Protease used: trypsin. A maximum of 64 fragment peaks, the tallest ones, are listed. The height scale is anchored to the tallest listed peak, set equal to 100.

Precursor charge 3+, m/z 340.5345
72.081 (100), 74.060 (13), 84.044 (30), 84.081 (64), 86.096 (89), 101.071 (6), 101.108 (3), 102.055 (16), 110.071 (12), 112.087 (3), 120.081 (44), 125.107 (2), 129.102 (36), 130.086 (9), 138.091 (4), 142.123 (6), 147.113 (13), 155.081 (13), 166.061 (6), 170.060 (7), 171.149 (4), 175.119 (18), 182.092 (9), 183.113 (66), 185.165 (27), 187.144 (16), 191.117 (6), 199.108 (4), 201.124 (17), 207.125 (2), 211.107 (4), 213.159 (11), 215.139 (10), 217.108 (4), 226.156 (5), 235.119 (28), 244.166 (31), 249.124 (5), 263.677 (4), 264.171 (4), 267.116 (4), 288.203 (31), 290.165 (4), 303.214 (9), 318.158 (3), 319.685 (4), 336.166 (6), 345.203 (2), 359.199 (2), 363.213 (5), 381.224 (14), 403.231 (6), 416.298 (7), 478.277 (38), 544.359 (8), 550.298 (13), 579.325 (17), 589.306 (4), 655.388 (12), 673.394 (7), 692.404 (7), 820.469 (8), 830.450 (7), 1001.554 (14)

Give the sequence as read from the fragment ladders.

The precursor m/z of 340.5345 at charge 3+ translates to a neutral mass of 1018.582 Da.

y-ion ladder, read starting at the C-terminus, from H2O plus a proton (19.018):
y1 147.113: +128.095 = K
y2 244.166: +97.053 = P
y3 381.224: +137.058 = H
y4 478.277: +97.053 = P
y5 579.325: +101.048 = T
y6 692.404: +113.079 = L/I
The gap from the last y ion to the whole peptide (MH+) is 327.18, which corresponds to a gap, left open

What the steps support is (327.18 Da)LTPHPK; they leave the rest open. Read L as L or I.

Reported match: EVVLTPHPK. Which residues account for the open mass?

- EVV: calculated 327.179, observed 327.18
Calculated mass 1018.581 Da; observed 1018.582 Da.

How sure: confident, 99%
Fragment matches: imm. V at 72.081, y1++ at 74.060, imm. E-H2O at 84.044, imm. K-NH3 at 84.081, imm. L/I at 86.096, imm. K at 101.108, a1 at 102.055, imm. H at 110.071, y1-H2O at 129.102, y1-NH3 at 130.086, y1 at 147.113, y3++ at 191.117, a2 at 201.124, b2-H2O at 211.107, y2-H2O at 226.156, y2 at 244.166, y5++ at 290.165, internal TPH-H2O at 318.158, internal TPH at 336.166, y3-H2O at 363.213, y3 at 381.224, y4 at 478.277, y5 at 579.325, y6 at 692.404